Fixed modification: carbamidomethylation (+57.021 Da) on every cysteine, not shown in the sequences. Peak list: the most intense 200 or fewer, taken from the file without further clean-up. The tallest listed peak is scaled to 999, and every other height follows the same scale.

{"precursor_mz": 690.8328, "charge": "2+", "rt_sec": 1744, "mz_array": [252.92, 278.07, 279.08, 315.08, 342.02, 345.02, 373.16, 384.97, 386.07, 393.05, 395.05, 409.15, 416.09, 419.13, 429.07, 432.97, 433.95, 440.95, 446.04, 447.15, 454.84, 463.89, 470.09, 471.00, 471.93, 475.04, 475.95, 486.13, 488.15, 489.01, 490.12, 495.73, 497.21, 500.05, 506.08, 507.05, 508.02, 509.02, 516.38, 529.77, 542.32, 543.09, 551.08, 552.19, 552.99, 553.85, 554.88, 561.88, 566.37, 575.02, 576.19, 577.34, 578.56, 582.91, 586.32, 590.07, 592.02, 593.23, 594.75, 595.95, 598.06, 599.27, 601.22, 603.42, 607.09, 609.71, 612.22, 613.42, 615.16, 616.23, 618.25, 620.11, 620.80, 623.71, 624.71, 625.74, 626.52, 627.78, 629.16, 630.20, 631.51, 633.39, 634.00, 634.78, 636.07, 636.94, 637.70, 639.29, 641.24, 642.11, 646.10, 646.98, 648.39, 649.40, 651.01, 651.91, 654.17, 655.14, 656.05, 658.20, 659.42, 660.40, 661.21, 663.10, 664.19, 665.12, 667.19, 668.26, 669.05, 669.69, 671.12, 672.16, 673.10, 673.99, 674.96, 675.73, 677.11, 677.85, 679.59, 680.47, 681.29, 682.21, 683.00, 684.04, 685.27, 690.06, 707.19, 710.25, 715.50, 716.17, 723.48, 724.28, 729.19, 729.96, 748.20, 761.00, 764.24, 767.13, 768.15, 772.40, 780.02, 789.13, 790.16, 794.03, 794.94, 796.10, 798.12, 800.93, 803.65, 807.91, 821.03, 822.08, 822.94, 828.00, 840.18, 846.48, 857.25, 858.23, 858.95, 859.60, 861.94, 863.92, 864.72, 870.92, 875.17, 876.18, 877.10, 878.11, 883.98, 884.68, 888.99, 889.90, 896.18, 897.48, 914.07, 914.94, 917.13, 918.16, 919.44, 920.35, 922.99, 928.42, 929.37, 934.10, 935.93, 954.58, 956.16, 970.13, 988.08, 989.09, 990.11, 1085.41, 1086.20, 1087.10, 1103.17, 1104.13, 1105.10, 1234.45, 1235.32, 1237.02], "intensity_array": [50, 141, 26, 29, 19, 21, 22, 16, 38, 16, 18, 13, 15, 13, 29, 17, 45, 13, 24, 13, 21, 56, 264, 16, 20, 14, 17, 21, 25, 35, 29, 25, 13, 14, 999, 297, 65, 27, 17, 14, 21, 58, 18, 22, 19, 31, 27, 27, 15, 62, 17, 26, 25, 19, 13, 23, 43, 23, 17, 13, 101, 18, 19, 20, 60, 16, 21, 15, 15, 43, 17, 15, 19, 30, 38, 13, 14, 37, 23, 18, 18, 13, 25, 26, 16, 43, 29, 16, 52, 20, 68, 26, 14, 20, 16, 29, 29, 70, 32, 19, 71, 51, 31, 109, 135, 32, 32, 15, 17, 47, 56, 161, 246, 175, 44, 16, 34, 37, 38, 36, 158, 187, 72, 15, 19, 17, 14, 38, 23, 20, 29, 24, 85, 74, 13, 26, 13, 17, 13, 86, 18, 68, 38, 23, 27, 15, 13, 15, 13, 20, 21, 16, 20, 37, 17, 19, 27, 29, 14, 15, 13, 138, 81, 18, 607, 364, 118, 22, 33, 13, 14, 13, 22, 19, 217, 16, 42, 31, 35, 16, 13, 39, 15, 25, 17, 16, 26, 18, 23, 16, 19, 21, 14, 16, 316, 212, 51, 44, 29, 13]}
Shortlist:
1. RFSDPSVQADMK 0.98
Molecular formula: C58H93N17O20S
Theoretical neutral mass: 1379.6503 Da
Backbone bonds with an ion: 4 of 11
Observed mass: 1379.651 Da
Fragment matches:
  278.07 y2
  592.02 y5
  875.17 y8
  506.08 b4
  789.13 b7
  1103.17 b10
  1234.45 b11
  857.25 y8-H2O
  488.15 b4-H2O
  489.01 b4-NH3
  672.16 b6-H2O
  1085.41 b10-H2O
  673.10 b6-NH3 or y6-H2O
  507.05 b4 iso1
  790.16 b7 iso1
  876.18 y8 iso1
  1104.13 b10 iso1
  1235.32 b11 iso1

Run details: Protease: trypsin. Fragmentation type: CID. Expect fragment mass errors of up to 0.5 m/z.